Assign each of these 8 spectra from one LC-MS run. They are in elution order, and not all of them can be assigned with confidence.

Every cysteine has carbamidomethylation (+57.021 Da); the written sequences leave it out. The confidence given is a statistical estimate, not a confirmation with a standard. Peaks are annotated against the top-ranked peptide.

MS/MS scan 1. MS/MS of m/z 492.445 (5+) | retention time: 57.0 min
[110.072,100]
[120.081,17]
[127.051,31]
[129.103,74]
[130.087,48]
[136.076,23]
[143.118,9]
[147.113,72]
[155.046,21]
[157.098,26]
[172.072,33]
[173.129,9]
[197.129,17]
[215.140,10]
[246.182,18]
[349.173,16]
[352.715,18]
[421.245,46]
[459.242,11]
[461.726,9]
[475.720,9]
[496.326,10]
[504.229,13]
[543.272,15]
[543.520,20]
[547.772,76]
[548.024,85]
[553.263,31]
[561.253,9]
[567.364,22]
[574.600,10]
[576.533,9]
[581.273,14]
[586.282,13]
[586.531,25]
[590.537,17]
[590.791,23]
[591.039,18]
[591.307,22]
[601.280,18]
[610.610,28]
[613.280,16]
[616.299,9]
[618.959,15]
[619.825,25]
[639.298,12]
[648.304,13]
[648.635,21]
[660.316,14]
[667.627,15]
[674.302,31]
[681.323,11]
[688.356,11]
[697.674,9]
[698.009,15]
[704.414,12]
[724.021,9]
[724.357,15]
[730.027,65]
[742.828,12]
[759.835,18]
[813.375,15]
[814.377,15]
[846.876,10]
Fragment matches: {"110.072": "H immonium", "129.103": "a2", "147.113": "y1", "730.027": "y19^3", "130.087": "y1-NH3", "421.245": "y7^2", "172.072": "GN internal", "157.098": "b2", "619.825": "y11^2", "567.364": "y5", "246.182": "y2", "352.715": "y6^2", "698.009": "y18^3 M+1", "639.298": "b12^2", "688.356": "y12^2", "459.242": "y12^3", "496.326": "y4", "697.674": "y18^3"}
Possible sequences: {"VGNPLDRDTDHGPQN(deam)HHAHLVK": 0.70, "VGNPLDRDTDHGPQ(deam)NHHAHLVK": 0.25}
The site of the modification is ambiguous.
Source protein: Cytosolic 10-formyltetrahydrofolate dehydrogenase (ALDH1L1, O75891)
Neutral mass: 2457.189 Da

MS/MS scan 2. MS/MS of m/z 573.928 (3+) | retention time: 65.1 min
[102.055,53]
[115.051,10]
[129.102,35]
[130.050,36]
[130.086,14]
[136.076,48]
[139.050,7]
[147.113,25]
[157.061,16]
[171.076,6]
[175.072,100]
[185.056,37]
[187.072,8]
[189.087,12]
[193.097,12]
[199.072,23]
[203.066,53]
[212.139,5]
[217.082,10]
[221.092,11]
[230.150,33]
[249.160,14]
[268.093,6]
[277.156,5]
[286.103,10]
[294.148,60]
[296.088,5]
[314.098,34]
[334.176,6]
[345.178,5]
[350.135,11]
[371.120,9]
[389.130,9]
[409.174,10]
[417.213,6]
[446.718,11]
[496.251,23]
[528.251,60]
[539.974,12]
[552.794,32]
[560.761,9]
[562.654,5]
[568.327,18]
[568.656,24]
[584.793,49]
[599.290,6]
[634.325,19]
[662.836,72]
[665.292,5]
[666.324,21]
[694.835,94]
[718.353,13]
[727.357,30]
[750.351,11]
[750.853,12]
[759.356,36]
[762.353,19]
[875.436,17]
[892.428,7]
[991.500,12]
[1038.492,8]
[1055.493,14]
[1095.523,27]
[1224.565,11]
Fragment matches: {"175.072": "a2", "694.835": "y12^2", "662.836": "y12-CH4SO^2", "294.148": "y2", "102.055": "E immonium", "203.066": "b2", "584.793": "y10^2", "136.076": "Y immonium", "185.056": "b2-H2O", "759.356": "y13^2", "129.102": "y1-H2O", "314.098": "b3-H2O", "230.150": "y2-CH4SO", "552.794": "y10-CH4SO^2", "727.357": "y13-CH4SO^2", "147.113": "y1", "199.072": "SE-H2O internal", "666.324": "y11^2", "634.325": "y11-CH4SO^2", "130.086": "y1-NH3", "249.160": "YI-CO internal", "193.097": "GY-CO internal", "750.853": "y13-H2O^2 M+1", "189.087": "SE-CO internal", "991.500": "y9-CH4SO", "446.718": "y8^2", "221.092": "GY internal", "350.135": "EGY internal", "750.351": "y13-H2O^2", "217.082": "SE internal", "409.174": "y3", "371.120": "b4-H2O", "389.130": "b4", "187.072": "EG internal", "892.428": "y8", "334.176": "GYI internal", "665.292": "y6", "277.156": "YI internal", "345.178": "y3-CH4SO"}
Possible sequences: {"DSEGYIYARGAQDM(ox)K": 0.99}
Source protein: Aminoacylase-1 (ACY1, Q03154)
Neutral mass: 1718.762 Da
Order not fixed by the main ion series: D1-S2, I6-Y7, A8-R9, G10-Q12

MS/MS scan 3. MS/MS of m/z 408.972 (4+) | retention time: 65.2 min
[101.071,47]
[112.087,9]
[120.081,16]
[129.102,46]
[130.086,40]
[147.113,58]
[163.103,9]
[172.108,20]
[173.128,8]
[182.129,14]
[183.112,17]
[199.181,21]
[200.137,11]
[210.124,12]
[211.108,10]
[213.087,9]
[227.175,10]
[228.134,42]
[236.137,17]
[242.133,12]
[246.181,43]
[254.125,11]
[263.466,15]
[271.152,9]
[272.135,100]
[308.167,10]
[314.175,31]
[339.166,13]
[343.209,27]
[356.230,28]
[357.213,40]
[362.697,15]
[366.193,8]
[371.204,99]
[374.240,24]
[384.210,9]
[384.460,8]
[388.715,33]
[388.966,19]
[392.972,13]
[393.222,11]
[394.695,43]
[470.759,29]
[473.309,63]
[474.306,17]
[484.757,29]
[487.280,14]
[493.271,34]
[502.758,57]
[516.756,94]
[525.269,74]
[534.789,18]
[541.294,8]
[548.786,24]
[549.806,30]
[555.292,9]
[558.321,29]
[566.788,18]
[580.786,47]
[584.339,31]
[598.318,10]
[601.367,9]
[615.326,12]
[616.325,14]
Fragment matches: {"272.135": "b2", "371.204": "b3", "516.756": "b8^2", "473.309": "y4", "147.113": "y1", "101.071": "Q immonium", "580.786": "b9^2", "129.102": "y1-H2O", "394.695": "b6^2", "246.181": "y2", "228.134": "QV internal", "357.213": "y3-NH3", "130.086": "y1-NH3", "584.339": "y5-NH3", "549.806": "y9-NH3^2", "558.321": "y9^2", "356.230": "y3-H2O", "343.209": "a3", "374.240": "y3", "120.081": "F immonium", "263.466": "b6^3", "392.972": "prec-CH4SO^4", "254.125": "b2-H2O", "200.137": "QV-CO internal", "393.222": "prec-CH4SO^4 M+1", "271.152": "NR internal", "601.367": "y5", "112.087": "R-NH3 immonium"}
Possible sequences: {"RDVM(ox)NRPFQVQVK": 0.99}
Source protein: Bile acid-CoA:amino acid N-acyltransferase (BAAT, Q14032)
Neutral mass: 1631.859 Da
Order not fixed by the main ion series: R1-D2, N5-R6, P7-F8

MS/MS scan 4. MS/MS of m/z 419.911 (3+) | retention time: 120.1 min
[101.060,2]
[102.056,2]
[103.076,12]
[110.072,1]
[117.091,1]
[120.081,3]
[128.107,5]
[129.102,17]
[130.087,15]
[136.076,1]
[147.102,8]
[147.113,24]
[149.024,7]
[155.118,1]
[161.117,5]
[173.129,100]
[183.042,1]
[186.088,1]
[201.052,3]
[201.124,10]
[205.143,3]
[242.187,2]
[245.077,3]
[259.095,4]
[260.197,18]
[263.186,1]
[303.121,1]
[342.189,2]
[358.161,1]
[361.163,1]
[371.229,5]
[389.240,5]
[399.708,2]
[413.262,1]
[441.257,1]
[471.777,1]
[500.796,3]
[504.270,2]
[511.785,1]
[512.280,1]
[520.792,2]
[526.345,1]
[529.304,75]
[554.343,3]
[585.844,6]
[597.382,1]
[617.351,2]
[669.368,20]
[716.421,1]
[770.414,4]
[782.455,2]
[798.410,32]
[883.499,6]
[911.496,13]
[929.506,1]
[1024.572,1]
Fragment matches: {"173.129": "a2", "529.304": "y9^2", "147.113": "y1", "260.197": "y2", "129.102": "y1-H2O", "130.087": "y1-NH3", "201.124": "b2", "585.844": "y10^2", "371.229": "y3-H2O", "389.240": "y3", "500.796": "y8^2", "245.077": "DE internal", "342.189": "GQR internal", "504.270": "y4", "102.056": "E immonium", "617.351": "y5", "520.792": "y9-NH3^2", "242.187": "y2-H2O", "186.088": "GQ internal", "716.421": "y6", "441.257": "GQRV internal", "358.161": "LDE internal"}
Possible sequences: {"SLGQRVLDELK": 0.99}
Source protein: Mitochondrial proton/calcium exchanger protein (LETM1, O95202)
Neutral mass: 1256.711 Da
Order not fixed by the main ion series: Q4-R5

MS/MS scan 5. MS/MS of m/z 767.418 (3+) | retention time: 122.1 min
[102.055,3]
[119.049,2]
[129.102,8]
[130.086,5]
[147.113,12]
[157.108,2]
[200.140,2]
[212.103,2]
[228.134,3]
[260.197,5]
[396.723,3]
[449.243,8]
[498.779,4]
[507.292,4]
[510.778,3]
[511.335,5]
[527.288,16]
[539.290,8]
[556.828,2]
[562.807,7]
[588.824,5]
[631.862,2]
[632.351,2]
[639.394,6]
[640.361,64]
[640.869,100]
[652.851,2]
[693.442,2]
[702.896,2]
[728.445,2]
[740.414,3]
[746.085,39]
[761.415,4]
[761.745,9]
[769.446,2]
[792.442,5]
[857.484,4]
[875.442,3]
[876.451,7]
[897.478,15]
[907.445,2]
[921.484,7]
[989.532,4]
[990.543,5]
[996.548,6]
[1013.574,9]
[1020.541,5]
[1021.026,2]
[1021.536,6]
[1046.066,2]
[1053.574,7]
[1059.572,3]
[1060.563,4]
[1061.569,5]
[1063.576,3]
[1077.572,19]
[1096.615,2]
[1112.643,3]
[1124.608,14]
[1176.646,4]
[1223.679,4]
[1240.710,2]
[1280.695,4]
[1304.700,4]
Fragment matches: {"746.085": "prec-CH4SO^3", "1077.572": "y9", "527.288": "b9^2", "897.478": "b7", "1124.608": "b10", "147.113": "y1", "1013.574": "y9-CH4SO", "761.745": "prec-NH3^3", "129.102": "y1-H2O", "539.290": "y9^2", "449.243": "b7^2", "1053.574": "b9", "921.484": "y7", "562.807": "b10^2", "996.548": "b8", "639.394": "b5", "260.197": "y2", "511.335": "b4", "588.824": "y10^2", "130.086": "y1-NH3", "792.442": "y6", "1020.541": "y8", "1280.695": "b12", "498.779": "b8^2", "1304.700": "y12", "1223.679": "b11", "1176.646": "y10", "507.292": "y9-CH4SO^2", "857.484": "y7-CH4SO", "761.415": "prec-H2O^3", "102.055": "E immonium", "228.134": "VGA internal", "1112.643": "y10-CH4SO", "396.723": "y6^2", "510.778": "y8^2", "1063.576": "y19-H2O^2", "652.851": "y12^2", "1021.026": "b18^2", "556.828": "y10-CH4SO^2", "728.445": "y6-CH4SO", "1096.615": "a10"}
Possible sequences: {"RQLLQEEVGAVGVETM(ox)RQLK": 0.99}
Source protein: Probable D-lactate dehydrogenase, mitochondrial (LDHD, Q86WU2)
Neutral mass: 2299.232 Da
Order not fixed by the main ion series: R1-L4, T15-Q18

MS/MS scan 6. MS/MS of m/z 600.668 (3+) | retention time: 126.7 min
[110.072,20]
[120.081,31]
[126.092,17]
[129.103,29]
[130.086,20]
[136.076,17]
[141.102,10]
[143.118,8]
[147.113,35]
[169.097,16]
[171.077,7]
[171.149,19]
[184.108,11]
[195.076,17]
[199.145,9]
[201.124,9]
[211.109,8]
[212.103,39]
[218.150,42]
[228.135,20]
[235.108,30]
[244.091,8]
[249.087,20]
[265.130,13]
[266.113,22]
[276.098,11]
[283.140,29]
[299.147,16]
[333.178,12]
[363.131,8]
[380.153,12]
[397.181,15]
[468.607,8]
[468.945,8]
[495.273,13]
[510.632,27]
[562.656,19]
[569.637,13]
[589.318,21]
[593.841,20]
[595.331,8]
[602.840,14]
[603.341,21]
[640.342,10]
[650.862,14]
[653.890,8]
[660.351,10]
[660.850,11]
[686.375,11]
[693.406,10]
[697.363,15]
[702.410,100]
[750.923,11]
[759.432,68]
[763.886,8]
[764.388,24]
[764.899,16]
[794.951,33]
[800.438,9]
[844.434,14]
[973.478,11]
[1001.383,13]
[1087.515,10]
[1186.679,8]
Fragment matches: {"702.410": "y13^2", "759.432": "y14^2", "218.150": "y2", "212.103": "b2", "147.113": "y1", "794.951": "y15^2", "129.103": "y1-H2O", "283.140": "b3", "266.113": "b3-NH3", "228.135": "VQ internal", "130.086": "y1-NH3", "110.072": "H immonium", "562.656": "y16^3", "195.076": "b2-NH3", "169.097": "PA internal", "697.363": "y7", "397.181": "b4", "265.130": "b3-H2O", "333.178": "y3", "380.153": "b4-NH3", "750.923": "y14-NH3^2", "184.108": "a2", "693.406": "y13-H2O^2", "640.342": "y6", "141.102": "PA-CO internal", "201.124": "y2-NH3", "653.890": "y12^2"}
Possible sequences: {"NPANPVQRILGGHLDAK": 0.99}
Neutral mass: 1798.982 Da
Order not fixed by the main ion series: V6-L10, G12-L14

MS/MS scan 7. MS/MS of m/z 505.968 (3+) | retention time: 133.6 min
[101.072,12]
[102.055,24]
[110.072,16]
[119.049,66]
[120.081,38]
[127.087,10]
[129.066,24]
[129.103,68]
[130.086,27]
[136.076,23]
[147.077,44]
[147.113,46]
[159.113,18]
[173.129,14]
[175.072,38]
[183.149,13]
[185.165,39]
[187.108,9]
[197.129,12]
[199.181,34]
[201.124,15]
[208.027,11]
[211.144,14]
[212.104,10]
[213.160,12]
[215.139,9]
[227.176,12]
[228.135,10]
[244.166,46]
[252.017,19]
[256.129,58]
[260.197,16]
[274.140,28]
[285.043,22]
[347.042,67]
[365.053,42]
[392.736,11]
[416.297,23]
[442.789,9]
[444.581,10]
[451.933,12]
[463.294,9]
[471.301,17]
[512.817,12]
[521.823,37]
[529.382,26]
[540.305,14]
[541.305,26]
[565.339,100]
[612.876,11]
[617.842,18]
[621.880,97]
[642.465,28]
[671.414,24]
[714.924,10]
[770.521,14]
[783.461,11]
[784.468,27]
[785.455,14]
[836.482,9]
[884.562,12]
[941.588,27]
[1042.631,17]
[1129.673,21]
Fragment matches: {"565.339": "y10^2", "621.880": "y11^2", "129.103": "y1-H2O", "256.129": "b3-H2O", "147.113": "y1", "147.077": "a2", "185.165": "VL-CO internal", "175.072": "b2", "521.823": "y9^2", "199.181": "LL-CO internal", "274.140": "b3", "642.465": "y5", "941.588": "y8", "130.086": "y1-NH3", "529.382": "y4", "671.414": "y12^2", "416.297": "y3", "1129.673": "y10", "159.113": "SV-CO internal", "1042.631": "y9", "471.301": "y8^2", "260.197": "y2", "201.124": "LS internal", "770.521": "y6", "173.129": "LS-CO internal", "884.562": "y7", "213.160": "VL internal", "101.072": "Q immonium", "227.176": "LL internal", "512.817": "y9-H2O^2", "612.876": "y11-H2O^2", "714.924": "y13^2", "442.789": "y7^2", "187.108": "SV internal"}
Possible sequences: {"SSVLSTGNQLLRLK": 0.99}
Source protein: Nesprin-1 (SYNE1, Q8NF91)
Neutral mass: 1514.882 Da
Order not fixed by the main ion series: none

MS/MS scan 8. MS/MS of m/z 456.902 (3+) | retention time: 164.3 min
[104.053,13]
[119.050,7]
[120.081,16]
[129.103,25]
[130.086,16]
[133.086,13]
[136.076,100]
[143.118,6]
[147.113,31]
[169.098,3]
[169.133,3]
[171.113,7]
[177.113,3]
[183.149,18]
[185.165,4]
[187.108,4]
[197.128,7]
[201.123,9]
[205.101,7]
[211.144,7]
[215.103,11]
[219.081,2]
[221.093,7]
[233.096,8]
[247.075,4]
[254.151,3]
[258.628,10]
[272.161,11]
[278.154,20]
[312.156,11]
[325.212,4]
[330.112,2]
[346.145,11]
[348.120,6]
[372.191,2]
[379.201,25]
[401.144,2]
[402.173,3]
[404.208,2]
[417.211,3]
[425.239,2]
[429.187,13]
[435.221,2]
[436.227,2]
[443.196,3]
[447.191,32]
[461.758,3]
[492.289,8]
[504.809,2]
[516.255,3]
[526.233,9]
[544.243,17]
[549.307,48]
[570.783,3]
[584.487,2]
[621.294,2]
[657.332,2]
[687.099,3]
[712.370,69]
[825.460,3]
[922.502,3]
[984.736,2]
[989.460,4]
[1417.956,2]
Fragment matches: {"136.076": "Y immonium", "712.370": "y6", "549.307": "y5", "447.191": "b4", "147.113": "y1", "379.201": "y3", "129.103": "y1-H2O", "278.154": "y2", "183.149": "PI-CO internal", "544.243": "b5", "130.086": "y1-NH3", "104.053": "M immonium", "215.103": "b2", "272.161": "GLT internal", "346.145": "b3", "526.233": "b5-H2O", "492.289": "y4", "233.096": "MT internal", "205.101": "MT-CO internal", "221.093": "YG internal", "171.113": "GL internal", "211.144": "PI internal", "143.118": "GL-CO internal", "247.075": "DM internal", "187.108": "a2", "461.758": "y8^2", "825.460": "y7", "922.502": "y8", "254.151": "GLT-H2O internal", "435.221": "YGLT internal", "219.081": "DM-CO internal", "657.332": "b6"}
Possible sequences: {"VDMTPIYGLTMK": 0.99}
Source protein: Cytochrome P450 1A1 (CYP1A1, P04798)
Neutral mass: 1367.684 Da
Order not fixed by the main ion series: V1-D2

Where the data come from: The sample was sourced from Homo sapiens. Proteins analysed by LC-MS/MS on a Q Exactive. Digestion: trypsin. MS2 fragmentation method: HCD.